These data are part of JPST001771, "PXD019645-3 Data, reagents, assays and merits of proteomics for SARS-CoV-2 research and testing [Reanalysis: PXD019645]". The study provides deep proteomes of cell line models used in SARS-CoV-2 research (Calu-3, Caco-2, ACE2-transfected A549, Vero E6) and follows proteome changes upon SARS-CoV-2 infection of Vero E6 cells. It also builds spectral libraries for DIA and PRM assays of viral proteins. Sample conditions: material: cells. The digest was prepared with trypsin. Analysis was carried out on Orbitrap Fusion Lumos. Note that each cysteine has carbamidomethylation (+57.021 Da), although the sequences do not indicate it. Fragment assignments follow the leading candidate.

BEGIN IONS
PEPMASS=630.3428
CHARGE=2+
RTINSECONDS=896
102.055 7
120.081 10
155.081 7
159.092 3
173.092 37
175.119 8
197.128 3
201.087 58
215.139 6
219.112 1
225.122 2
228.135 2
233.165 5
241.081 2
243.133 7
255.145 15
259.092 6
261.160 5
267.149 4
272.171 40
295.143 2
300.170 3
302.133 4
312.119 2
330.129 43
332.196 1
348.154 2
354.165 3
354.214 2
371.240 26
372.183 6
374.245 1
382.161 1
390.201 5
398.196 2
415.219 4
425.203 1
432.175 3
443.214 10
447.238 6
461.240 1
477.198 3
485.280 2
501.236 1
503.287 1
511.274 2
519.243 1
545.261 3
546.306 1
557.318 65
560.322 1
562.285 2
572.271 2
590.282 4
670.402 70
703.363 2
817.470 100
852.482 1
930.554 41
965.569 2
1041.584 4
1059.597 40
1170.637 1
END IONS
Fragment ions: y(1) +R (175.119); y(2) +P (272.171); y(3) +V (371.240); y(4) +W (557.318); y(5) +L (670.402); y(6) +F (817.470); y(7) +L (930.554); y(8) +E (1059.597); b(2) +AE (201.087); b(3) +E (330.129); b(4) +L (443.214); b(5) +F (590.282); b(6) +L (703.363); y(2)-NH3 (255.145); y(3)-NH3 (354.214); y(8)-H2O (1041.584); y(9)-H2O (1170.637); b(3)-H2O (312.119); b(4)-H2O (425.203); b(5)-H2O (572.271); a(2) (173.092); a(3) (302.133); a(4) (415.219); a(5) (562.285); int. VP (197.128); int. EL-CO (215.139); int. EL-H2O (225.122); int. LF-CO (233.165); int. EE-H2O (241.081); int. EL (243.133); int. EE (259.092); int. LF (261.160); int. LW (300.170); int. LFL (374.245); int. ELF (390.201); int. FLW (447.238); int. ELFL (503.287); int. EELF (519.243); int. FLWV (546.306); int. LFLW (560.322); E immonium (102.055); F immonium (120.081); W immonium (159.092)
Peptide call: AEELFLWVPR (prob. 0.99)
Elemental formula: C61H90N14O15
Calculated monoisotopic mass: 1258.6710 Da
Error: +0.0 ppm
Share of listed intensity explained: 93%
Cleavages seen: 8 of 9